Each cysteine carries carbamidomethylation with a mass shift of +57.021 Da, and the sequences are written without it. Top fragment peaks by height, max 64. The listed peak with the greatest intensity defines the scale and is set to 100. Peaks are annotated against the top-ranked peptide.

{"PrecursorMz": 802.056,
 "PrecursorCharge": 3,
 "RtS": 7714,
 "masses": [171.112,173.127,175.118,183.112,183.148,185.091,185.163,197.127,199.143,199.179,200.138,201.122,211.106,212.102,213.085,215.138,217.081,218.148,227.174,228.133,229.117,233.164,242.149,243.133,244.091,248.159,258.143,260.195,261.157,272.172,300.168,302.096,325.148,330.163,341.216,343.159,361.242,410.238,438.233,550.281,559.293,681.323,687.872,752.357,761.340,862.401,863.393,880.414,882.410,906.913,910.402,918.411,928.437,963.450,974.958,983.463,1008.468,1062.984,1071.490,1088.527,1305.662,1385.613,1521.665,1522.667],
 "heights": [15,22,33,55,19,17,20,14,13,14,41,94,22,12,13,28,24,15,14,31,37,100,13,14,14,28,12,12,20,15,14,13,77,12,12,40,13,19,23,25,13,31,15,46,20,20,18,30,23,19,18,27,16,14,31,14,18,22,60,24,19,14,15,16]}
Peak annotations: 218.148 (y2), 550.281 (y6), 681.323 (y7), 752.357 (y8), 880.414 (y9), 1008.468 (y10), 1521.665 (y14), 761.340 (y14++), 918.411 (y17++), 974.958 (y18++), 1088.527 (y20++), 229.117 (b2), 343.159 (b3), 200.138 (y2-H2O), 862.401 (y9-H2O), 863.393 (y9-NH3), 211.106 (b2-H2O), 325.148 (b3-H2O), 438.233 (b4-H2O), 201.122 (a2), 341.216 (int. NLL), 1522.667 (y14 M+1)
Call: EVNLLNSIHDNFQQAMSSSAAK
ID confidence: 99%
Alternatives: none found
Modifications: none; Formula: C101H162N30O36S; Monoisotopic mass: 2403.1489 Da; Backbone bonds with an ion: 11 of 21; Source protein: Coiled-coil domain-containing protein 93 (CCDC93, A0A671TNA8)

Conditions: Derived from Sparus aurata. The sample: material: skin mucus; treatment: hypoxia. The protease here was trypsin. For these measurements the instrument was Q Exactive.